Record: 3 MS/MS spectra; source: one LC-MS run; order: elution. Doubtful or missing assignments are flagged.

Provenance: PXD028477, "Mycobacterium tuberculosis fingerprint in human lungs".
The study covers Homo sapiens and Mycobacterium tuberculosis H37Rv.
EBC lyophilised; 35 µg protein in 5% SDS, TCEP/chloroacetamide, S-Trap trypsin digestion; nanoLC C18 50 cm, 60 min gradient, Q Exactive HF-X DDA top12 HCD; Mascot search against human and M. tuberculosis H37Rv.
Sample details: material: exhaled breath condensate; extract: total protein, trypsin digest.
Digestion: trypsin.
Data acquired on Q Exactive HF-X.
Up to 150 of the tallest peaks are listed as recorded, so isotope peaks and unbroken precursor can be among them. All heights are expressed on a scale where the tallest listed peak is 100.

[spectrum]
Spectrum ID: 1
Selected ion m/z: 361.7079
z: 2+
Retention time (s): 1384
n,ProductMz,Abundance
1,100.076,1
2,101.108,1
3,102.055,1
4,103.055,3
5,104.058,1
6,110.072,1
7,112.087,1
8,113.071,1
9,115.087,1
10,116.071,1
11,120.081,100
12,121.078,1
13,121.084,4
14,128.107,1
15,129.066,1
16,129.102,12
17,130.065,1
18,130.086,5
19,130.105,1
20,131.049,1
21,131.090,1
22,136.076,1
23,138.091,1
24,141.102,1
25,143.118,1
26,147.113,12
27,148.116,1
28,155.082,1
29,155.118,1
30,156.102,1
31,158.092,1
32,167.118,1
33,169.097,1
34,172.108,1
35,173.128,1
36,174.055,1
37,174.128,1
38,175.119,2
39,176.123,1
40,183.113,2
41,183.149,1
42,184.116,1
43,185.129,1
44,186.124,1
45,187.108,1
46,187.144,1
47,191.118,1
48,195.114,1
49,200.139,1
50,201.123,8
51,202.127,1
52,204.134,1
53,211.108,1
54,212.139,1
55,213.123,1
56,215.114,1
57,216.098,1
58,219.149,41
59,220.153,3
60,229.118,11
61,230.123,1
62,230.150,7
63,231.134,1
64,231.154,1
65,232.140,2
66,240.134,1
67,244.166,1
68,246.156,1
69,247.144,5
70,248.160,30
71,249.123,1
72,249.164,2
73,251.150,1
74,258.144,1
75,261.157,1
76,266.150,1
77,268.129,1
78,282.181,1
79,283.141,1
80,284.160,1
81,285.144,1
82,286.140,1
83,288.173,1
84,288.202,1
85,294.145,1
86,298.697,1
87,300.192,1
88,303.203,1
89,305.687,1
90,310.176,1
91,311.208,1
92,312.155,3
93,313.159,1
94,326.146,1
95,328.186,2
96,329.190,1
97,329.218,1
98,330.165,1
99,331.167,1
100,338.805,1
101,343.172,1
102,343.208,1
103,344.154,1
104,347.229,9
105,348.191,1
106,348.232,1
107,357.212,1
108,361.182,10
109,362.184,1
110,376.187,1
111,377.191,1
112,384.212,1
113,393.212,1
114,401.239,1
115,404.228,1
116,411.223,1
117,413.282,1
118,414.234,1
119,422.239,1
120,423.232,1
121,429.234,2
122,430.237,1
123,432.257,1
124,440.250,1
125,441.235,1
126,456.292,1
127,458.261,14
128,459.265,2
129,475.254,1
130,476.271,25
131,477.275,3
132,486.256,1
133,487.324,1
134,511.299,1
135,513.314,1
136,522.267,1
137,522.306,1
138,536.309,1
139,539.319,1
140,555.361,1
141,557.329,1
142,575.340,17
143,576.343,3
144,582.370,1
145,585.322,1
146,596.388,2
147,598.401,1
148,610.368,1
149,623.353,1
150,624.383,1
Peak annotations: no ion series assigned
Proposed peptide: unassigned
Observed mass: 721.401 Da

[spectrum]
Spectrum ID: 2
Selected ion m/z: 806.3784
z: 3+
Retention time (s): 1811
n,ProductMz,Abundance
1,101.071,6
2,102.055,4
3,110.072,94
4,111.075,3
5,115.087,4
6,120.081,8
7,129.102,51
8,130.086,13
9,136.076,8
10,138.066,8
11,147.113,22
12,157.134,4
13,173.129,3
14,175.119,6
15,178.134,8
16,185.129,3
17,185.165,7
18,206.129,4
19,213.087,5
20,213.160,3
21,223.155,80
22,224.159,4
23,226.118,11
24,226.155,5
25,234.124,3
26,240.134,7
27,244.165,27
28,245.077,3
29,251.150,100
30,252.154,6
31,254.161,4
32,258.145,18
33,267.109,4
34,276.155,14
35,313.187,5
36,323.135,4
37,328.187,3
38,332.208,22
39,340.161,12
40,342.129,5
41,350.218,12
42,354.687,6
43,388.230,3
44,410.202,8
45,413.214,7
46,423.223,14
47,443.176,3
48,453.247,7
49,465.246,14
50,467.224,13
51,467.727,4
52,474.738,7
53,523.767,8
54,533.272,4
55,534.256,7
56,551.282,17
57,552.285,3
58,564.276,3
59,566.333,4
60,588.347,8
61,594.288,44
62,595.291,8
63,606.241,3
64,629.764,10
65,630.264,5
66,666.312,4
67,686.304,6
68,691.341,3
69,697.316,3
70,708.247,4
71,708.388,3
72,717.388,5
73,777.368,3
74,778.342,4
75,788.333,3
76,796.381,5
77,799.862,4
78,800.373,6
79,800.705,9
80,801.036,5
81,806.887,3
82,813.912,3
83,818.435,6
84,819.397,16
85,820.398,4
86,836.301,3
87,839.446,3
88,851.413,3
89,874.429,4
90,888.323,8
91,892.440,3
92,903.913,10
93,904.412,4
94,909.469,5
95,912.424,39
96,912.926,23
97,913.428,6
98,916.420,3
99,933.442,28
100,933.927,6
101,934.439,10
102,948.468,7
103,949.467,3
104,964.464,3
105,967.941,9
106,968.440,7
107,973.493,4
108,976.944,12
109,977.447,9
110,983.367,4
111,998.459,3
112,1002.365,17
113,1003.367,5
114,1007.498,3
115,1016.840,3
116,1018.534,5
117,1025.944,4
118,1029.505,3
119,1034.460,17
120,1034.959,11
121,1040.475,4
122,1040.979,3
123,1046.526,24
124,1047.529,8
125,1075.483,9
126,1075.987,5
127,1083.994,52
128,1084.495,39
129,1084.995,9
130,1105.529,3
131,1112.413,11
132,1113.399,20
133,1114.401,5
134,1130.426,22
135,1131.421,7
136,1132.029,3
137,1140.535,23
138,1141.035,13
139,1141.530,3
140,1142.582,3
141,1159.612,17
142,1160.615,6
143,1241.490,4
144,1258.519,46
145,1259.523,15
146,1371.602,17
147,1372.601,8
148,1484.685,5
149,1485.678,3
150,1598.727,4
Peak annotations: y1 +K at 147.113, y2 +E at 276.155, y3 +F at 423.223, y4 +Q at 551.282, y5 +D at 666.312, y6 +C[+119.0041] at 888.323, y7 +N at 1002.365, y8 +Q at 1130.426, y9 +K at 1258.519, y9(2+) at 629.764, y10 +I at 1371.602, y10(2+) at 686.304, y11 +L at 1484.685, y12 +N at 1598.727, y12(2+) at 799.862, y14(2+) +PQ at 912.424, y15(2+) +E at 976.944, y16(2+) +D at 1034.460, y17(2+) +V at 1083.994, y18(2+) +L at 1140.535, b2 +HL at 251.150, b3 +V at 350.218, b4 +D at 465.246, b5 +E at 594.288, b6 +P at 691.341, b7 +Q at 819.397, b7(2+) at 410.202, b8 +N at 933.442, b8(2+) at 467.224, b9 +L at 1046.526, b9(2+) at 523.767, b10 +I at 1159.612, b12(2+) +KQ at 708.388, b15(2+) +NC[+119.0041]D at 933.927, y1-H2O at 129.102, y1-NH3 at 130.086, y2-H2O at 258.145, y4-H2O at 533.272, y4-NH3 at 534.256, y8-H2O at 1112.413, y8-NH3 at 1113.399, y9-NH3 at 1241.490, y14-NH3(2+) at 903.913, y15-H2O(2+) at 967.941, y16-NH3(2+) at 1025.944, y17-NH3(2+) at 1075.483, y18-NH3(2+) at 1132.029, b3-H2O at 332.208, b8-NH3 at 916.420, b9-NH3 at 1029.505, b10-NH3 at 1142.582, a2 at 223.155, a9 at 1018.534, prec-H2O(3+) at 800.373, internal LV-CO at 185.165, internal LV at 213.160, internal PQ at 226.118, internal DE at 245.077, internal LVD at 328.187, internal PQN at 340.161, internal DEP at 342.129, internal PQNL at 453.247, internal PQNLI at 566.333, imm Q at 101.071, imm E at 102.055, imm H at 110.072, imm F at 120.081, imm H isotope at 111.075, a2 isotope at 224.159, b2 isotope at 252.154, b8(2+) isotope at 467.727, y4 isotope at 552.285, b5 isotope at 595.291, y9(2+) isotope at 630.264, prec-H2O(3+) isotope at 800.705, prec-H2O(3+) 2nd isotope at 801.036, b7 isotope at 820.398, y14-NH3(2+) isotope at 904.412, y14(2+) isotope at 912.926, y14(2+) 2nd isotope at 913.428, b8 isotope at 934.439, y15-H2O(2+) isotope at 968.440, y15(2+) isotope at 977.447, y7 isotope at 1003.367, y16(2+) isotope at 1034.959, b9 isotope at 1047.529, y17-NH3(2+) isotope at 1075.987, y17(2+) isotope at 1084.495, y17(2+) 2nd isotope at 1084.995, y8-NH3 isotope at 1114.401, y8 isotope at 1131.421, y18(2+) isotope at 1141.035, y18(2+) 2nd isotope at 1141.530, b10 isotope at 1160.615, y9 isotope at 1259.523, y10 isotope at 1372.601, y11 isotope at 1485.678
Proposed peptide: HLVDEPQNLIKQNC[+119.0041]DQFEK (confidence 0.90)
Formula: C102H161N29O35S2
Mass error: -0.7 ppm
Source protein: Albumin (ALB, P02769)
Protein's organism: Bos taurus
Observed mass: 2416.113 Da

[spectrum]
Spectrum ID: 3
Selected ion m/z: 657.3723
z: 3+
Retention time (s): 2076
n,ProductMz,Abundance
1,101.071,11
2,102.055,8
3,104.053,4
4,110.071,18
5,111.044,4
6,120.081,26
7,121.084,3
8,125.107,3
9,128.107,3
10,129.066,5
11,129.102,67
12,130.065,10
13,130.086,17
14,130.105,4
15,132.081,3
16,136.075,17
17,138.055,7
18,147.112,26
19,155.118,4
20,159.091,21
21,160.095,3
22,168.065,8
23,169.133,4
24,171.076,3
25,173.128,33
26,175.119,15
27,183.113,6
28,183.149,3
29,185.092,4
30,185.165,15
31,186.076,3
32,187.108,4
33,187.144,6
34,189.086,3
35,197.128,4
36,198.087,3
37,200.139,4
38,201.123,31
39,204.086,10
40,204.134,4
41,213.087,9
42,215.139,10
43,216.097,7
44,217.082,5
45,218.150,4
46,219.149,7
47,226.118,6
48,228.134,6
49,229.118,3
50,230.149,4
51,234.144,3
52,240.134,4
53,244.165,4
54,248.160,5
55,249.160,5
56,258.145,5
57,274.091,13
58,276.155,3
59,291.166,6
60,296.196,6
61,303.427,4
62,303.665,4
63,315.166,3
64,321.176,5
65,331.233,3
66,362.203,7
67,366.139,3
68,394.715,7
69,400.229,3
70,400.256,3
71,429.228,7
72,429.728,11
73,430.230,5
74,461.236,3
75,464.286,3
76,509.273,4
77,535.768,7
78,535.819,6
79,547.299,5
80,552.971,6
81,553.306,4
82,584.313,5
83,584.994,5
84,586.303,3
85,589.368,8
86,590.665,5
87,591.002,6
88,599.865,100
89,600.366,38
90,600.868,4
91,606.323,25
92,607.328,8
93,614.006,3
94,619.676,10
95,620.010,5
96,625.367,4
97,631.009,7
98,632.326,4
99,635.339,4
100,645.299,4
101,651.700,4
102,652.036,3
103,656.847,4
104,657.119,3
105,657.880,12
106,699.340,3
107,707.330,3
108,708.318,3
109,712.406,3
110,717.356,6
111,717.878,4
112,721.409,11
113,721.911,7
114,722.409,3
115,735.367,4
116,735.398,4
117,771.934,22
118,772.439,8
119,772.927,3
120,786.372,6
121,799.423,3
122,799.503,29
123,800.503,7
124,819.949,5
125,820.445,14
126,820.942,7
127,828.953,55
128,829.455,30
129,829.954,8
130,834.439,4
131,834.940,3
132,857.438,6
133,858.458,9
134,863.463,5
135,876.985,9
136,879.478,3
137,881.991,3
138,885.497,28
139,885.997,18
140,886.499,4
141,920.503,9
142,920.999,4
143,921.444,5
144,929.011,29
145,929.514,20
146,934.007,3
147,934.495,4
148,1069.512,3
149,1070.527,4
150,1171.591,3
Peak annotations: y1 +R at 175.119, y5 at 589.368, y7 +PL at 799.503, y7(2+) at 400.256, y9(2+) +RD at 535.819, y10(2+) +K at 599.865, y12(2+) +QN[+0.9840] at 721.409, y13(2+) +T at 771.934, y14(2+) +N at 828.953, y14(3+) at 552.971, y15(2+) +I at 885.497, y15(3+) at 590.665, y16(2+) +S at 929.011, y16(3+) at 619.676, b2 +LS at 201.123, b10(2+) at 586.303, y12-H2O(2+) at 712.406, y14-H2O(2+) at 819.949, y14-NH3(2+) at 820.445, y15-NH3(2+) at 876.985, y16-NH3(2+) at 920.503, b2-H2O at 183.113, b3-H2O at 296.196, a2 at 173.128, prec-NH3(3+) at 651.700, internal DP-CO at 185.092, internal LT-CO at 187.144, internal LT-H2O at 197.128, internal NT-H2O at 198.087, internal IN-CO at 200.139, internal DP at 213.087, internal LT at 215.139, internal NT at 216.097, internal IN at 228.134, internal SIN at 315.166, internal N[+0.9840]KR at 400.229, imm Q at 101.071, y14(3+) isotope at 553.306, y15(3+) isotope at 591.002, y10(2+) isotope at 600.366, y10(2+) 2nd isotope at 600.868, y16(3+) isotope at 620.010, prec-NH3(3+) isotope at 652.036, y12(2+) isotope at 721.911, y12(2+) 2nd isotope at 722.409, y13(2+) isotope at 772.439, y7 isotope at 800.503, y14-NH3(2+) isotope at 820.942, y14(2+) isotope at 829.455, y14(2+) 2nd isotope at 829.954, y15(2+) isotope at 885.997, y15(2+) 2nd isotope at 886.499, y16-NH3(2+) isotope at 920.999, y16(2+) isotope at 929.514
Proposed peptide: LSINTQN[+0.9840]KRDPLTITVR (confidence 0.95)
Formula: C84H148N26O28
Mass error: -0.3 ppm
Source protein: Complement C3 (C3, Q2UVX4)
Protein's organism: Bos taurus
Observed mass: 1969.095 Da